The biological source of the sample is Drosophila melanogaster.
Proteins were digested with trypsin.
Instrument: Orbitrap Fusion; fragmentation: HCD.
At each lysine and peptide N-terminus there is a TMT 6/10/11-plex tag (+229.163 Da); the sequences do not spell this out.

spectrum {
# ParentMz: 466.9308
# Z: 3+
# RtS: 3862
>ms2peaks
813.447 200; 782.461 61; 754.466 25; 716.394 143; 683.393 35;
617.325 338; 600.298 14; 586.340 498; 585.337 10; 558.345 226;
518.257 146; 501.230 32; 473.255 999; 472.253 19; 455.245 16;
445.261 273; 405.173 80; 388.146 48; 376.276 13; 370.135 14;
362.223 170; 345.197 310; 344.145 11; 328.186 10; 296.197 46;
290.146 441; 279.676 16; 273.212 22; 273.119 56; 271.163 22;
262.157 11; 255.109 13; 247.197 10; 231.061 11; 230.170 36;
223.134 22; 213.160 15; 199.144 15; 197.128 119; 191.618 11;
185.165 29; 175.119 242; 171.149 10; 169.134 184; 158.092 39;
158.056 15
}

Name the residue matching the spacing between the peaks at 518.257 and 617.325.
The gap equals 99.068 and corresponds to valine (V), which has a residue mass of 99.068.

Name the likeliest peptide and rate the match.
1. DQIPVVLDDR (prob. 0.99)

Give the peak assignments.
y1-NH3 = 158.092, internal-PV-CO = 169.134, internal-VV-CO = 171.149, y1 = 175.119, internal-VL-CO = 185.165, internal-PV = 197.128, internal-VV = 199.144, internal-VL = 213.160, tag ion = 230.170, internal-DD = 231.061, y2-NH3 = 273.119, y2 = 290.146, internal-PVV = 296.197, internal-VLD = 328.186, internal-LDD = 344.145, b1 = 345.197, y3-NH3 = 388.146, y3 = 405.173, a2 = 445.261, b2-H2O = 455.245, b2 = 473.255, y4-NH3 = 501.230, y4 = 518.257, a3 = 558.345, b3 = 586.340, y5-NH3 = 600.298, y5 = 617.325, b4 = 683.393, y6 = 716.394, a5 = 754.466, b5 = 782.461, y7 = 813.447

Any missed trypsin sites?
None were missed.

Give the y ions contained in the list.
y1, y2, y3, y4, y5, y6 and y7.